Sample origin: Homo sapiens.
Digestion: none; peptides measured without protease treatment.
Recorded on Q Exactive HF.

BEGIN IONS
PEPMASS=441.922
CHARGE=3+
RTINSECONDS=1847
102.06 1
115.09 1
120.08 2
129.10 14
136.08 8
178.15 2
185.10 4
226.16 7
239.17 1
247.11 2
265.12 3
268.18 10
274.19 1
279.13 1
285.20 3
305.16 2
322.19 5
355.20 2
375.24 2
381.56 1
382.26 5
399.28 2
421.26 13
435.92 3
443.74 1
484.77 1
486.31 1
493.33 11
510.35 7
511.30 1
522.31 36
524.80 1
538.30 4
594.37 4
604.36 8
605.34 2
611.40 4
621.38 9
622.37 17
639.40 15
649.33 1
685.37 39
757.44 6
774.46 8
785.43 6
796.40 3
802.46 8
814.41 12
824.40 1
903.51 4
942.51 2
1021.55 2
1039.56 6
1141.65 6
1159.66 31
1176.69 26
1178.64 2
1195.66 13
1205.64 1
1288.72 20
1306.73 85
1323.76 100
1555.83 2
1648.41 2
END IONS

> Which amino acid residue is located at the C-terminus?
That is phenylalanine (F).

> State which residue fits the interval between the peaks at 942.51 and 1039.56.
The gap is 97.05, which matches proline (P), residue mass 97.05.

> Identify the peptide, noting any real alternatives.
KRPKEYTVRF
Conf.: almost certain

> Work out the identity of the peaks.
102.06 is Imm-E | 120.08 is Imm-F | 136.08 is Imm-Y | 226.16 is int PK | 247.11 is int YT-H2O | 265.12 is int YT | 268.18 is b2-NH3 | 285.20 is b2 | 305.16 is y2-NH3 | 322.19 is y2 | 355.20 is int PKE | 382.26 is b3 | 421.26 is y3 | 435.92 is prec-H2O+++ | 443.74 is b7-NH3++ | 493.33 is b4-NH3 | 510.35 is b4 | 511.30 is int RPKE | 522.31 is y4 | 611.40 is a5 | 621.38 is b5-H2O | 622.37 is b5-NH3 | 639.40 is b5 | 685.37 is y5 | 774.46 is a6 | 785.43 is b6-NH3 | 796.40 is y6-H2O | 802.46 is b6 | 814.41 is y6 | 903.51 is b7 | 942.51 is y7 | 1021.55 is y8-H2O | 1039.56 is y8 | 1141.65 is b9-NH3 | 1178.64 is y9-NH3 | 1195.66 is y9 | 1323.76 is prec

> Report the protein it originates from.
ATP-binding cassette sub-family F member 1 (ABCF1, Q8NE71), residues 603 to 612.

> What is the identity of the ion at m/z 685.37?
Ion: y5. m/z: 685.37. Corresponds to the last 5 residues (YTVRF), charge 1+.

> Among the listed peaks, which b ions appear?
b2, b3, b4, b5, b6 and b7.